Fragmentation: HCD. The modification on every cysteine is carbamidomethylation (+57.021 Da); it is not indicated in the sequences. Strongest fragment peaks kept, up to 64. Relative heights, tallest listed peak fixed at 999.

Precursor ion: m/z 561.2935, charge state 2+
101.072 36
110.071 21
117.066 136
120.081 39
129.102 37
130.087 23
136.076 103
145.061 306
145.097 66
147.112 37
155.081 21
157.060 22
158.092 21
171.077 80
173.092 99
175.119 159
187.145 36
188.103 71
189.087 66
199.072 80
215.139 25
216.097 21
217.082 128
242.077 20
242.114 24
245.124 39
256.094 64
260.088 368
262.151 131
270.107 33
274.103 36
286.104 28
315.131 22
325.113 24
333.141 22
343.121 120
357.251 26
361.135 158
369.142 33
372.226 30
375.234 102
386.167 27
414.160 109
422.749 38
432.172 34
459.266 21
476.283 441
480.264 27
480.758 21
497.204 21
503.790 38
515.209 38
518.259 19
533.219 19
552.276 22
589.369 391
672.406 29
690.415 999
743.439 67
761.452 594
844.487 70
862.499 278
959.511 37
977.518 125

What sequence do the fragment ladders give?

Precursor neutral mass is 1120.572 Da (m/z 561.2935, charge state 2+).

y series | from C-terminus | start H2O + H+ (19.018):
y1 175.119: +156.101 = R
y2 262.151: +87.032 = S
y3 375.234: +113.083 = L/I
y4 476.283: +101.049 = T
y5 589.369: +113.086 = L/I
y6 690.415: +101.046 = T
y7 761.452: +71.037 = A
y8 862.499: +101.047 = T
y9 977.518: +115.019 = possibly D
End of the y ladder to MH+: 144.06 = a gap (could be G + S, in either order)

Here is the b series, read from the N-terminus and starting from a proton (1.007):
b2 145.061: +144.054 = a gap (could be G + S, in either order)
b3 260.088: +115.027 = possibly D
b4 361.135: +101.047 = T
b5 432.172: +71.037 = A
b6 533.219: +101.047 = T

Putting the steps together: (144.054 Da)(115.027 Da)TATLTLSR. This is not a full sequence. Mass does not tell L from I, so L stands for either.

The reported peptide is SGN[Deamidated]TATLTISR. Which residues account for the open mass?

SG accounts for the 144.054 gap (calc. 144.053).
N[Deamidated] accounts for the 115.027 gap (calc. 115.027).
The whole peptide comes to 1120.572 Da, against 1120.572 measured.

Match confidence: 0.99
Assigned peaks: 117.066 a2, 145.061 b2, 145.097 TA-CO internal, 155.081 TA-H2O internal, 158.092 y1-NH3, 173.092 TA internal, 175.119 y1, 187.145 TL-CO internal, 189.087 N[Deamidated]T-CO internal, 199.072 N[Deamidated]T-H2O internal, 215.139 TL internal, 217.082 N[Deamidated]T internal, 242.077 b3-H2O, 245.124 y2-NH3, 256.094 GN[Deamidated]T-H2O internal, 260.088 b3, 262.151 y2, 274.103 GN[Deamidated]T internal, 333.141 a4, 343.121 b4-H2O, 361.135 b4, 372.226 y7-H2O++, 375.234 y3, 414.160 b5-H2O, 422.749 y8-H2O++, 432.172 b5, 476.283 y4, 480.264 y9-H2O++, 480.758 y9-NH3++, 515.209 b6-H2O, 533.219 b6, 589.369 y5, 672.406 y6-H2O, 690.415 y6, 743.439 y7-H2O, 761.452 y7, 844.487 y8-H2O, 862.499 y8, 959.511 y9-H2O, 977.518 y9